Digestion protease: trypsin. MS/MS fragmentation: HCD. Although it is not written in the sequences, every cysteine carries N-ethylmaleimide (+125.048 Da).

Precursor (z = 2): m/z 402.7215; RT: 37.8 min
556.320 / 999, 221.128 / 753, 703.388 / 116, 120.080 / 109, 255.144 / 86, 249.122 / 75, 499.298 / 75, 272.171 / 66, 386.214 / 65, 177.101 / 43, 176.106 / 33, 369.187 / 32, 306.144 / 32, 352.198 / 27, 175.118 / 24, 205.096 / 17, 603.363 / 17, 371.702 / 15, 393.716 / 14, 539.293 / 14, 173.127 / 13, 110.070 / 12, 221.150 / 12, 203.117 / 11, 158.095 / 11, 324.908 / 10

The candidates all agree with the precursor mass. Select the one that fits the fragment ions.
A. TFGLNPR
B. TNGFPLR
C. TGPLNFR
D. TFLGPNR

Answer: A
Per candidate, the matched b and y ions number 9 for A, 3 for B, 3 for C and 6 for D.

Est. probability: 99%
Interpreted peaks:
  120.08 immonium F
  158.10 y1-NH3
  175.12 y1
  177.10 int. FG-CO
  205.10 int. FG
  221.13 a2
  249.12 b2
  255.14 y2-NH3
  272.17 y2
  306.14 b3
  352.20 y6(2+)
  369.19 y3-NH3
  386.21 y3
  393.72 precursor-H2O(2+)
  499.30 y4
  539.29 y5-NH3
  556.32 y5
  703.39 y6